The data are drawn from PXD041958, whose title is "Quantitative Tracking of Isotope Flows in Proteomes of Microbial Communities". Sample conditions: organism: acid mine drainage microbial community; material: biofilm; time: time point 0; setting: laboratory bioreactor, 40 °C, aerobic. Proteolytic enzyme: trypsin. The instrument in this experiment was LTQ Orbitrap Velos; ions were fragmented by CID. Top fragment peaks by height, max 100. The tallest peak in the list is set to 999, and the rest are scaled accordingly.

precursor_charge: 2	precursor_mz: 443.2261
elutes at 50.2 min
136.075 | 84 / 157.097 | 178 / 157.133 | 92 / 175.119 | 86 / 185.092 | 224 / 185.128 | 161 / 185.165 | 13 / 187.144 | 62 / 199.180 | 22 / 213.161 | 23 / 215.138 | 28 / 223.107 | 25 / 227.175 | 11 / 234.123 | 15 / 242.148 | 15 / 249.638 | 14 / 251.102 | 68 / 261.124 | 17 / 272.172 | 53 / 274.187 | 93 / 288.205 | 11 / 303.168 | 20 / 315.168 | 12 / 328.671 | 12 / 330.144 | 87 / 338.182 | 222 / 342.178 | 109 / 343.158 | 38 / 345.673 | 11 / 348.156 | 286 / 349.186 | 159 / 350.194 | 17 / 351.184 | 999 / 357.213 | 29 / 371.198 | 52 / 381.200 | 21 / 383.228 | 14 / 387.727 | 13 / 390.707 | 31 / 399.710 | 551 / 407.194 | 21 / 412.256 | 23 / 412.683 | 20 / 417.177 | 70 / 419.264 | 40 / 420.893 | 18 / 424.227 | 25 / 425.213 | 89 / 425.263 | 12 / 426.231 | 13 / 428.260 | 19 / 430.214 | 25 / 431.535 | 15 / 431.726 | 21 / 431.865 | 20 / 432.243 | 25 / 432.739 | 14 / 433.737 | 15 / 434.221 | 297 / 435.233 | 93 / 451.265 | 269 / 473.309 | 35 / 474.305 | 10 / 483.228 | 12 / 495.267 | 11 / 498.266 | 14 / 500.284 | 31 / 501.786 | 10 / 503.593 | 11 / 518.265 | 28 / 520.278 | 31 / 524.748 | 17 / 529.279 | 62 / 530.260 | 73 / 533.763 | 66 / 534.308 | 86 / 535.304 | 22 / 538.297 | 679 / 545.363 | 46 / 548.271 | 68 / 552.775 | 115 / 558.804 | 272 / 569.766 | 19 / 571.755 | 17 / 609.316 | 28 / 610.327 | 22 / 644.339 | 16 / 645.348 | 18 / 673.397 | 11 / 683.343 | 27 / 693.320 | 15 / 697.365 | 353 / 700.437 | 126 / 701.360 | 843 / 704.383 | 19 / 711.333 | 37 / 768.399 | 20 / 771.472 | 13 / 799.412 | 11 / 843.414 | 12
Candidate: SPYSLYR
Certainty: 99%
Alternatives: -
Molecular formula: C41H60N10O12
Precursor error: -1.8 ppm
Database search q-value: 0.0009
Neutral mass: 884.438 Da
Order not fixed by the main ion series: none
Peak identities: 136.08 (imm. Y); 157.10 (a2); 175.12 (y1); 185.09 (b2); 223.11 (int(YS-CO)); 251.10 (int(YS)); 261.12 (int(PY)); 330.14 (b3-H2O); 338.18 (y2); 342.18 (y5-H2O(2+)); 348.16 (b3); 351.18 (y5(2+)); 390.71 (y6-H2O(2+)); 399.71 (y6(2+)); 417.18 (b4-H2O); 434.22 (parent-H2O(2+)); 451.27 (y3); 520.28 (a5); 530.26 (b5-H2O); 538.30 (y4); 548.27 (b5); 683.34 (y5-H2O); 693.32 (b6-H2O); 701.36 (y5); 711.33 (b6)